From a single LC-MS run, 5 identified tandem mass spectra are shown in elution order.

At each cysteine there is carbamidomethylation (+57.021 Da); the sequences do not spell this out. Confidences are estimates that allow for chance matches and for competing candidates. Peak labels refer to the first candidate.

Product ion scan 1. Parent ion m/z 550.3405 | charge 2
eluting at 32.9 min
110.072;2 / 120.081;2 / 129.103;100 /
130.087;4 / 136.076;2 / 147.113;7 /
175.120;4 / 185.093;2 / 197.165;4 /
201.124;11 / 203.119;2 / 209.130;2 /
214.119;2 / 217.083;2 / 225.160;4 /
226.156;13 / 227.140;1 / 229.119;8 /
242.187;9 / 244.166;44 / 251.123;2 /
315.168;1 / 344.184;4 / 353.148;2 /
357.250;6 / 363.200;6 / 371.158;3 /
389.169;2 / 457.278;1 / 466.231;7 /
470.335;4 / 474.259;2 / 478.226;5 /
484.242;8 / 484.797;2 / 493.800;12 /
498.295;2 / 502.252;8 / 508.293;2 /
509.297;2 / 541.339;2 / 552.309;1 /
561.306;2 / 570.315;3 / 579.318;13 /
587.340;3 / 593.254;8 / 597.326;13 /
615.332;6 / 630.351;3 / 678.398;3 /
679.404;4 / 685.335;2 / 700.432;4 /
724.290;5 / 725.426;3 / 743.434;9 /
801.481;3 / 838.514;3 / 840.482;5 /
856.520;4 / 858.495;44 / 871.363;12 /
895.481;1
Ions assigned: 147.113 is y1, 244.166 is y2, 357.250 is y3, 470.335 is y4, 700.432 is y6, 801.481 is y7, 858.495 is y8, 493.800 is y9++, 242.187 is b2, 630.351 is b6, 743.434 is b7, 856.520 is b8, 129.103 is y1-H2O, 130.087 is y1-NH3, 226.156 is y2-H2O, 227.140 is y2-NH3, 840.482 is y8-H2O, 484.797 is y9-H2O++, 225.160 is b2-NH3, 725.426 is b7-H2O, 838.514 is b8-H2O, 541.339 is precursor-H2O++, 344.184 is int(TEL), 389.169 is int(GTTE)
Matches:
1. LKGTTELLPK	confident
Intensity explained: 63%
Backbone bonds with an ion: 8 of 9
Protein's organism: Homo sapiens
Neutral mass: 1098.666 Da
Order taken from the database: T5-E6

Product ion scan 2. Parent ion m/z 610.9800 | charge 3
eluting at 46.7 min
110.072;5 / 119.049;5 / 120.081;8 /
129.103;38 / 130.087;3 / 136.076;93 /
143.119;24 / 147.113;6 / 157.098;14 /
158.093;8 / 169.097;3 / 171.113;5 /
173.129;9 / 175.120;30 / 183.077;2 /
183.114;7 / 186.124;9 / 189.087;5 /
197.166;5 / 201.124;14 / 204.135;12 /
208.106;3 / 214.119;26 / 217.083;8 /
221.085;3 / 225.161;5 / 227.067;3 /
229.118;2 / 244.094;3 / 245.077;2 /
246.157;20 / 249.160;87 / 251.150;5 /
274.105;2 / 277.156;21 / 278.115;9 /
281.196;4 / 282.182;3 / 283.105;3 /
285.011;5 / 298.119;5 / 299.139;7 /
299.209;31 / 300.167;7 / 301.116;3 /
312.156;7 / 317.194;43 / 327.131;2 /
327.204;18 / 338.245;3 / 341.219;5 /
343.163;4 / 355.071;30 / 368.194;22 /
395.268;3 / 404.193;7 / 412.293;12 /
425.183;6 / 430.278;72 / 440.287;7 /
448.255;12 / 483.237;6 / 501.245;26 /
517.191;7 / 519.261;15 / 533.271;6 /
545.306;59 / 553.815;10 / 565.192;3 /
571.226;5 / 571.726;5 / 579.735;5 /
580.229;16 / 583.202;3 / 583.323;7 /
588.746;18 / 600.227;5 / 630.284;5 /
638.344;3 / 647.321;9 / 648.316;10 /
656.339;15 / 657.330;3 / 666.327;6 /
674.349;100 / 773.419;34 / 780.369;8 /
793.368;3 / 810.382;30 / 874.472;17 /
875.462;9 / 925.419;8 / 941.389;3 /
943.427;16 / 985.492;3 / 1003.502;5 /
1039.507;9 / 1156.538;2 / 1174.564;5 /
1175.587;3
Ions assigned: 175.120 is y1, 246.157 is y2, 317.194 is y3, 430.278 is y4, 545.306 is y5, 674.349 is y6, 773.419 is y7, 874.472 is y8, 1003.502 is y9, 1174.564 is y11, 157.098 is b2, 214.119 is b3, 327.204 is b4, 440.287 is b5, 158.093 is y1-NH3, 300.167 is y3-NH3, 656.339 is y6-H2O, 985.492 is y9-H2O, 1039.507 is b11-H2O, 129.103 is a2, 186.124 is a3, 299.209 is a4, 412.293 is a5, 143.119 is int(GI-CO), 171.113 is int(GI), 173.129 is int(IS-CO), 183.114 is int(IS-H2O), 189.087 is int(SE-CO), 201.124 is int(IS), 217.083 is int(SE), 227.067 is int(ED-H2O), 229.118 is int(VE), 244.094 is int(NE), 245.077 is int(ED), 274.105 is int(SEG), 283.105 is int(EGN-H2O), 301.116 is int(EGN)
Matches:
1. GVGIISEGNETVEDIAAR at M+1	probable
Intensity explained: 51%
Backbone bonds with an ion: 14 of 17
Neutral mass: 1829.918 Da (M+1 peak)
Order taken from the database: G1-V2, S6-E7, G8-N9

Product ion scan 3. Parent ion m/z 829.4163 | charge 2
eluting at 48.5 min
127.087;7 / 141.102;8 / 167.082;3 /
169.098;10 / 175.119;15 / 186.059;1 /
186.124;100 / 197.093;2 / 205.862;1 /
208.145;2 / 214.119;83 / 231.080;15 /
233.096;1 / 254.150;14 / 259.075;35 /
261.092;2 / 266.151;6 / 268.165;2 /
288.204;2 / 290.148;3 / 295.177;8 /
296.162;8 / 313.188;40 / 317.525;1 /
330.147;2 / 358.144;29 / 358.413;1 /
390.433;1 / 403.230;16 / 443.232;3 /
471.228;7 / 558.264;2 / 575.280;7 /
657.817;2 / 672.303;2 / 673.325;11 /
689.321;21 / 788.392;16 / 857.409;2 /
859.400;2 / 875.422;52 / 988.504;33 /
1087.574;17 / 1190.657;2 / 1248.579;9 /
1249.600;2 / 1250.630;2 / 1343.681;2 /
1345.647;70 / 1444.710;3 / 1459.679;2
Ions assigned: 175.119 is y1, 290.148 is y2, 403.230 is y3, 575.280 is y5, 689.321 is y6, 788.392 is y7, 875.422 is y8, 988.504 is y9, 1087.574 is y10, 214.119 is b2, 313.188 is b3, 672.303 is y6-NH3, 857.409 is y8-H2O, 197.093 is b2-NH3, 295.177 is b3-H2O, 296.162 is b3-NH3, 186.124 is a2
Matches:
1. NVVPCVLSVNGDLDR at M+1	probable
Intensity explained: 62%
Backbone bonds with an ion: 11 of 14
Protein's organism: Homo sapiens
Neutral mass: 1656.818 Da (M+1 peak)
Order taken from the database: N1-V2, P4-C5, G11-D12

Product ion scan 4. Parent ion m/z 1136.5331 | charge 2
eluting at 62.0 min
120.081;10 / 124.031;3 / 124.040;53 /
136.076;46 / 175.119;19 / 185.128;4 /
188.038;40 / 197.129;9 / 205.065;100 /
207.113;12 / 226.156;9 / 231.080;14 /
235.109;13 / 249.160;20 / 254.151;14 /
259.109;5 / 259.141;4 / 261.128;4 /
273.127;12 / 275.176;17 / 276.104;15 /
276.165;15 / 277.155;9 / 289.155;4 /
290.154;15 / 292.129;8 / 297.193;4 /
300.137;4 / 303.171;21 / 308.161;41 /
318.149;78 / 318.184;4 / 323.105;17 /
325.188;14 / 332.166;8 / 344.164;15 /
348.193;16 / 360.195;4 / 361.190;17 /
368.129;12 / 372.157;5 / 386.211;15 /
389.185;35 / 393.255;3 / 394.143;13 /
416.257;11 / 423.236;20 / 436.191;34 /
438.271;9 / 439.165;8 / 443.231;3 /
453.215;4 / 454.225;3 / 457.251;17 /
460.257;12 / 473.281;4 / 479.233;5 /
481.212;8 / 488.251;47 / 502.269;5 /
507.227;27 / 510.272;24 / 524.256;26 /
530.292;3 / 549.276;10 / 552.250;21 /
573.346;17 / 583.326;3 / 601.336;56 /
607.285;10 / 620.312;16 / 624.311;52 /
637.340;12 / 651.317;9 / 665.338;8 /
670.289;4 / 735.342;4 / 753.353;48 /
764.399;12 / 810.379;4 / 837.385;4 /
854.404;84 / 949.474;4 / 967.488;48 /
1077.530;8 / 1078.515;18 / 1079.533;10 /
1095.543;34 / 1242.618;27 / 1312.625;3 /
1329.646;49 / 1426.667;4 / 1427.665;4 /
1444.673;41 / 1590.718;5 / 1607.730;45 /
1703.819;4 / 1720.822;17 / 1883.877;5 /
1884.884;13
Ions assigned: 175.119 is y1, 276.165 is y2, 423.236 is y3, 510.272 is y4, 624.311 is y5, 753.353 is y6, 854.404 is y7, 967.488 is y8, 1095.543 is y9, 1242.618 is y10, 1329.646 is y11, 1444.673 is y12, 1607.730 is y13, 1720.822 is y14, 1883.877 is y15, 205.065 is b2, 318.149 is b3, 389.185 is b4, 552.250 is b5, 665.338 is b6, 259.141 is y2-NH3, 607.285 is y5-NH3, 735.342 is y6-H2O, 949.474 is y8-H2O, 1077.530 is y9-H2O, 1078.515 is y9-NH3, 1312.625 is y11-NH3, 1426.667 is y12-H2O, 1590.718 is y13-NH3, 254.151 is b3-CH4SO, 300.137 is b3-H2O, 325.188 is b4-CH4SO, 488.251 is b5-CH4SO, 601.336 is b6-CH4SO, 764.399 is b7-CH4SO, 810.379 is b7-H2O, 290.154 is a3, 361.190 is a4, 524.256 is a5, 637.340 is a6, 185.128 is int(LA), 207.113 is int(AY-CO), 235.109 is int(AY), 249.160 is int(YL-CO), 261.128 is int(M[Oxidation]L), 277.155 is int(YL), 332.166 is int(M[Oxidation]LA), 348.193 is int(LAY), 120.081 is imm F, 136.076 is imm Y, 1427.665 is y12-H2O M+1
Matches:
1. GM[Oxidation]LAYLYDSFQLTENSFTR	confident
Intensity explained: 67%
Backbone bonds with an ion: 17 of 18
Protein's organism: Homo sapiens
Neutral mass: 2271.052 Da
Order taken from the database: G1-M2

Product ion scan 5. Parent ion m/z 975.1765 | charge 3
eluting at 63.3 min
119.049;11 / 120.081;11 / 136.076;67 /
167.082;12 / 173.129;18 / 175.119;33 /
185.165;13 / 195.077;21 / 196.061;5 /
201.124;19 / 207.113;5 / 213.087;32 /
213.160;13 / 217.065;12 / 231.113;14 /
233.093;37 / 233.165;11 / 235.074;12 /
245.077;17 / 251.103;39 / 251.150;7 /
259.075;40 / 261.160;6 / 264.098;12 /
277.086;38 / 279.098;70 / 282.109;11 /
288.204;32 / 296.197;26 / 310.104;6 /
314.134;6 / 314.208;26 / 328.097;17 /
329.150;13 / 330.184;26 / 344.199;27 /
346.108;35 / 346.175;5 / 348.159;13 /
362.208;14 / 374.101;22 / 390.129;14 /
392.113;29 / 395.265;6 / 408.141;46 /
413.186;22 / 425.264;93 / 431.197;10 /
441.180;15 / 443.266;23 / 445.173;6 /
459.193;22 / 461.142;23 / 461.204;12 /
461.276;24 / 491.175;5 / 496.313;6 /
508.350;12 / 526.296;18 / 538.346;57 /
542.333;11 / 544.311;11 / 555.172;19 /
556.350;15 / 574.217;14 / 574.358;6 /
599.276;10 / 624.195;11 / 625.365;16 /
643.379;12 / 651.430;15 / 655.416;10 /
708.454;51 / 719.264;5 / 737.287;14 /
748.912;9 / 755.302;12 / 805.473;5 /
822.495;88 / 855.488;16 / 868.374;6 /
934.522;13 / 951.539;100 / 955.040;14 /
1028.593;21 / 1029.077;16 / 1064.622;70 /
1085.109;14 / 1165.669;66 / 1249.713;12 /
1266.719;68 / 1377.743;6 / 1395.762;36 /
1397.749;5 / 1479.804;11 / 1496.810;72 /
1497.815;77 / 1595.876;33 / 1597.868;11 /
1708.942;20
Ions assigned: 175.119 is y1, 288.204 is y2, 425.264 is y3, 538.346 is y4, 651.430 is y5, 708.454 is y6, 822.495 is y7, 951.539 is y8, 1064.622 is y9, 1165.669 is y10, 1266.719 is y11, 1395.762 is y12, 1496.810 is y13, 748.912 is y13++, 1595.876 is y14, 955.040 is y17++, 1085.109 is y19++, 279.098 is b2, 408.141 is b3, 555.172 is b4, 868.374 is b7, 261.160 is y4-NH3++, 805.473 is y7-NH3, 1377.743 is y12-H2O, 390.129 is b3-H2O, 491.175 is b4-CH4SO, 624.195 is b5-H2O, 737.287 is b6-H2O, 251.103 is a2, 173.129 is int(SI-CO), 185.165 is int(VL-CO), 201.124 is int(SI), 213.160 is int(VL), 217.065 is int(M[Oxidation]S-H2O), 235.074 is int(M[Oxidation]S), 245.077 is int(DE), 251.150 is int(IH), 259.075 is int(EM[Oxidation]-H2O), 277.086 is int(EM[Oxidation]), 296.197 is int(SIL-H2O), 314.208 is int(SIL), 344.199 is int(LFT-H2O), 348.159 is int(M[Oxidation]SI), 362.208 is int(LFT), 374.101 is int(DEM[Oxidation]-H2O), 392.113 is int(DEM[Oxidation]), 461.276 is int(SILF), 120.081 is imm F, 136.076 is imm Y, 1497.815 is y13 M+1
Matches:
1. YDEM[Oxidation]SILFTVLVTETTLENGLIHLR	confident
Intensity explained: 70%
Backbone bonds with an ion: 20 of 24
Protein's organism: Homo sapiens
Neutral mass: 2922.508 Da
Order taken from the database: Y1-D2, S5-I6, T9-L11

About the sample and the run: Material from Homo sapiens was analysed. Digestion enzyme: trypsin. The fragments were produced by HCD.